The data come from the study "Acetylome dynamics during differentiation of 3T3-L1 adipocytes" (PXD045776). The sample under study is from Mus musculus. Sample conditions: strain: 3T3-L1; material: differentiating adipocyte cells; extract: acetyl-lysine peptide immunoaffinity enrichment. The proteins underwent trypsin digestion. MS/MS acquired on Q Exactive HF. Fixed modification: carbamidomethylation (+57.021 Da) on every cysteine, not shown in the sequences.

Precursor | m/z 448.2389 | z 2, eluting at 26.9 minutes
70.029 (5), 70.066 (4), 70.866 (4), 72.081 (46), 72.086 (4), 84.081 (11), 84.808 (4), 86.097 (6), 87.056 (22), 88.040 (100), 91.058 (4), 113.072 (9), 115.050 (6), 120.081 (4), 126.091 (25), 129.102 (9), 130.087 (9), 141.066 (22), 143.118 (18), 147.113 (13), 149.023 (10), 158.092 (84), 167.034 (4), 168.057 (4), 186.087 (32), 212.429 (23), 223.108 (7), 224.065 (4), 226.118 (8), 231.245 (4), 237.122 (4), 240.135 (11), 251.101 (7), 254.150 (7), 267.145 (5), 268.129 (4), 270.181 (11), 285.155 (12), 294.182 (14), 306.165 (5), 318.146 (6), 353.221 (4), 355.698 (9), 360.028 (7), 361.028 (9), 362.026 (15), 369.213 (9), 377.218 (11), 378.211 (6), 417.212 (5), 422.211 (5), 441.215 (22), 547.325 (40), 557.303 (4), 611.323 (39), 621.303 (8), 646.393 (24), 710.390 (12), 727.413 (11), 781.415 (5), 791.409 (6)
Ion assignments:
147.113 → y1 +K
294.182 → y2 +F
441.215 → y3 +M[+15.9949]
611.323 → y4 +K[+42.0106]
306.165 → y4^2
710.390 → y5 +V
355.698 → y5^2
186.087 → b2 +NA
285.155 → b3 +V
129.102 → y1-H2O
130.087 → y1-NH3
377.218 → y3-CH4SO
547.325 → y4-CH4SO
646.393 → y5-CH4SO
267.145 → b3-H2O
268.129 → b3-NH3
87.056 → a1
158.092 → a2
270.181 → internal-VK[+42.0106]
318.146 → internal-K[+42.0106]M[+15.9949]
72.081 → imm. V
84.081 → imm. K-NH3
120.081 → imm. F
126.091 → imm. K(ac)-NH3
143.118 → imm. K(ac)
Peptide call: NAVK[+42.0106]M[+15.9949]FK
Probability correct: 99%
Mods: acetylation on K4 and oxidation on M5 | Monoisotopic mass: 894.4633 Da | Error: -0.1 ppm | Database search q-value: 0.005 | Protein: Glycerol-3-phosphate acyltransferase 1, mitochondrial (Gpam, Q61586) | Residues: 780-786 | Observed mass: 894.463 Da